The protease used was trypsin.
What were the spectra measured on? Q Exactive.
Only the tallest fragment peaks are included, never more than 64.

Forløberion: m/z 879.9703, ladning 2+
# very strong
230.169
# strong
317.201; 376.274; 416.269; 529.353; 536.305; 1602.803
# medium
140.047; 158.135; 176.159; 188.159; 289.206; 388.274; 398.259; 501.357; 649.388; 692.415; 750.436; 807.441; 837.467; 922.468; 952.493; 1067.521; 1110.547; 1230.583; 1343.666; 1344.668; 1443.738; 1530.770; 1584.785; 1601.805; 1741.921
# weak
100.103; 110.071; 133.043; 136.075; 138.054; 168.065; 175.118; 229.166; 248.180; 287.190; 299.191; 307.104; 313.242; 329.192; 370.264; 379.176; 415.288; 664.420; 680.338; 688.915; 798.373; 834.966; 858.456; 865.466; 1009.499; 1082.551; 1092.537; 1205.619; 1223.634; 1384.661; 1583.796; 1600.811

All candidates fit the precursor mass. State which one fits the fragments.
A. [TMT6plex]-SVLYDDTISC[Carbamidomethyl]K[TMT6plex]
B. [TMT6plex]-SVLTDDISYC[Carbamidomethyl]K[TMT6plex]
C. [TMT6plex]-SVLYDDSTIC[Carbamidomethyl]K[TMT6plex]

C

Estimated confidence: firm
Peak annotations: imm(C(cam)) 133.043 | imm(Y) 136.075 | tag ion 230.169 | a1+ 289.206 | b1+ 317.201 | y1+ 376.274 | a2+ 388.274 | b2-H2O+ 398.259 | b2+ 416.269 | a3+ 501.357 | b3+ 529.353 | y2+ 536.305 | y3+ 649.388 | a4+ 664.420 | b4+ 692.415 | y4+ 750.436 | b5+ 807.441 | y5+ 837.467 | b6+ 922.468 | y6+ 952.493 | b7+ 1009.499 | y7+ 1067.521 | a8+ 1082.551 | b8-H2O+ 1092.537 | b8+ 1110.547 | b9-H2O+ 1205.619 | b9+ 1223.634 | y8+ 1230.583 | y9+ 1343.666